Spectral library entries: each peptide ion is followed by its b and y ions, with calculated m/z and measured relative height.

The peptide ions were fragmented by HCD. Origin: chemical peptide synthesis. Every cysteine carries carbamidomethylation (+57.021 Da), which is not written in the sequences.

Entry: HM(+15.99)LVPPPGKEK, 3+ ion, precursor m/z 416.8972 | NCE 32
[143.054, 1] [b2++]
[147.113, 4] [y1]
[249.131, 7] [b4++]
[276.155, 3] [y2]
[279.666, 2] [y5++]
[285.102, 20] [b2]
[297.657, 4] [b5++]
[328.192, 10] [y6++]
[376.719, 8] [y7++]
[398.186, 30] [b3]
[404.250, 3] [y3]
[461.272, 10] [y4]
[497.254, 100] [b4]
[558.325, 65] [y5]
[594.307, 3] [b5]
[655.377, 38] [y6]
[752.430, 10] [y7]

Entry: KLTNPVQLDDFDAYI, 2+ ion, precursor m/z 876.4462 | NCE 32
[132.102, 9] [y1]
[242.186, 7] [b2]
[295.165, 100] [y2]
[343.234, 10] [b3]
[366.202, 2] [y3]
[391.232, 7] [b7++]
[447.774, 3] [b8++]
[457.277, 28] [b4]
[505.287, 3] [b9++]
[554.330, 5] [b5]
[562.801, 9] [b10++]
[653.398, 38] [b6]
[693.849, 10] [b12++]
[729.367, 5] [b13++]
[781.457, 34] [b7]
[810.899, 1] [b14++]
[894.541, 20] [b8]
[1009.568, 13] [b9]
[1124.595, 23] [b10]
[1271.663, 3] [b11]
[1386.690, 8] [b12]
[1457.727, 10] [b13]

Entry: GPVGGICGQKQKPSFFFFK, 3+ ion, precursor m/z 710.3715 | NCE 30
[147.113, 29] [y1]
[155.081, 34] [b2]
[254.150, 27] [b3]
[294.181, 35] [y2]
[311.171, 11] [b4]
[441.250, 20] [y3]
[460.239, 9] [y7++]
[524.287, 7] [y8++]
[588.316, 15] [y9++]
[588.318, 15] [y4]
[605.822, 10] [b12++]
[641.308, 4] [b7]
[652.364, 7] [y10++]
[654.348, 100] [b13++]
[744.904, 12] [y12++]
[771.398, 4] [b15++]
[822.419, 6] [y6]
[824.919, 16] [y13++]
[844.932, 5] [b16++]
[918.467, 8] [b17++]
[919.471, 95] [y7]
[954.483, 5] [b10]
[1047.566, 12] [y8]
[1303.720, 5] [y10]

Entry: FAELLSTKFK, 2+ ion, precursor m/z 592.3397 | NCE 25
[147.113, 13] [y1]
[219.113, 82] [b2]
[294.181, 19] [y2]
[348.155, 80] [b3]
[362.224, 1] [y6++]
[418.766, 3] [y7++]
[422.276, 6] [y3]
[461.239, 42] [b4]
[483.287, 58] [y8++]
[518.805, 38] [y9++]
[523.324, 14] [y4]
[574.324, 22] [b5]
[610.356, 100] [y5]
[661.356, 4] [b6]
[723.440, 95] [y6]
[762.403, 2] [b7]
[836.524, 67] [y7]
[890.498, 6] [b8]
[965.567, 86] [y8]
[1036.604, 18] [y9]
[1037.567, 14] [b9]

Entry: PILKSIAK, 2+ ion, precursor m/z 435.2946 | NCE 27
[147.113, 44] [y1]
[211.144, 50] [b2]
[324.228, 12] [b3]
[546.361, 20] [y5]
[659.445, 100] [y6]
[723.476, 18] [b7]
[772.529, 38] [y7]

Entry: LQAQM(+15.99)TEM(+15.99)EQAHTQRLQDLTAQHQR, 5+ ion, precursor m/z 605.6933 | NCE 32
[175.119, 17] [y1]
[220.622, 10] [y3++]
[242.150, 22] [b2]
[303.178, 16] [y2]
[313.187, 3] [b3]
[320.170, 4] [y5++]
[370.694, 4] [y6++]
[427.236, 6] [y7++]
[440.236, 26] [y3]
[441.246, 8] [b4]
[484.749, 3] [y8++]
[532.285, 9] [y13+++]
[548.778, 5] [y9++]
[568.295, 14] [y4]
[577.971, 19] [y14+++]
[588.281, 11] [b5]
[601.650, 14] [y15+++]
[605.320, 100] [y10++]
[639.332, 16] [y5]
[644.337, 13] [y16+++]
[687.351, 17] [y17+++]
[736.363, 29] [y18+++]
[740.380, 9] [y6]
[747.400, 7] [y12++]
[779.377, 15] [y19+++]
[797.924, 16] [y13++]
[813.059, 24] [y20+++]
[853.464, 8] [y7]
[866.453, 12] [y14++]
[901.972, 8] [y15++]
[968.491, 4] [y8]

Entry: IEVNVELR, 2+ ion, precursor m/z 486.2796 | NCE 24
[175.119, 3] [y1]
[243.134, 76] [b2]
[258.661, 1] [y4++]
[288.203, 6] [y2]
[315.682, 1] [y5++]
[342.202, 7] [b3]
[365.216, 6] [y6++]
[417.246, 13] [y3]
[429.738, 1] [y7++]
[456.245, 3] [b4]
[516.314, 10] [y4]
[555.314, 2] [b5]
[630.357, 39] [y5]
[684.356, 1] [b6]
[729.425, 100] [y6]
[797.440, 1] [b7]
[858.468, 26] [y7]